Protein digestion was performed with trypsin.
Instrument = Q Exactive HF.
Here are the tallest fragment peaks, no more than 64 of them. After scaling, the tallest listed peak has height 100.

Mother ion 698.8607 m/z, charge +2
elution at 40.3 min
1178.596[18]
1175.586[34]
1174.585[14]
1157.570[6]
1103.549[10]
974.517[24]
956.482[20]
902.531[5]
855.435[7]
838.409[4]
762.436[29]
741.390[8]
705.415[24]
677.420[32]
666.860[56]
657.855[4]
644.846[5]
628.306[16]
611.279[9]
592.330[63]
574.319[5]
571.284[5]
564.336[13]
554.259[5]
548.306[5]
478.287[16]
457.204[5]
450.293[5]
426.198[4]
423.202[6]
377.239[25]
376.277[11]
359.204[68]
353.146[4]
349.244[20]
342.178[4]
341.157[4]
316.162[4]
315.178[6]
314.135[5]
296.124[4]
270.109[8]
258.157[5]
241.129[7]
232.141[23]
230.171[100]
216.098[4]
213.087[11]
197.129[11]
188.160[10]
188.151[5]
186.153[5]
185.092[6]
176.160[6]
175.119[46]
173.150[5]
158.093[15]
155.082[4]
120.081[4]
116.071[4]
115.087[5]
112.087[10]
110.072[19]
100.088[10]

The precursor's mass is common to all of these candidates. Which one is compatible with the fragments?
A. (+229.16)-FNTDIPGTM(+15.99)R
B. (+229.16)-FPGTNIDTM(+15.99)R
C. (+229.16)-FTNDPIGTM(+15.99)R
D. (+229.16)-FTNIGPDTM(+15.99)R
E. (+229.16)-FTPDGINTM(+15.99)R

Choice D ((+229.16)-FTNIGPDTM(+15.99)R).

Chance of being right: 99%
Fragment assignments: 112.09 [imm(R-NH3)], 120.08 [imm(F)], 158.09 [y1-NH3], 175.12 [y1], 230.17 [cleaved tag], 258.16 [y2-CH4SO], 270.11 [int GPD], 296.12 [int PDT-H2O], 314.14 [int PDT], 349.24 [a1], 359.20 [y3-CH4SO], 377.24 [b1], 423.20 [y3], 450.29 [a2], 478.29 [b2], 564.34 [a3], 571.28 [y5-CH4SO], 574.32 [b3-H2O], 592.33 [b3], 628.31 [y6-CH4SO], 666.86 [parent-CH4SO^2], 677.42 [a4], 705.42 [b4], 741.39 [y7-CH4SO], 762.44 [b5], 855.44 [y8-CH4SO], 956.48 [y9-CH4SO], 974.52 [b7]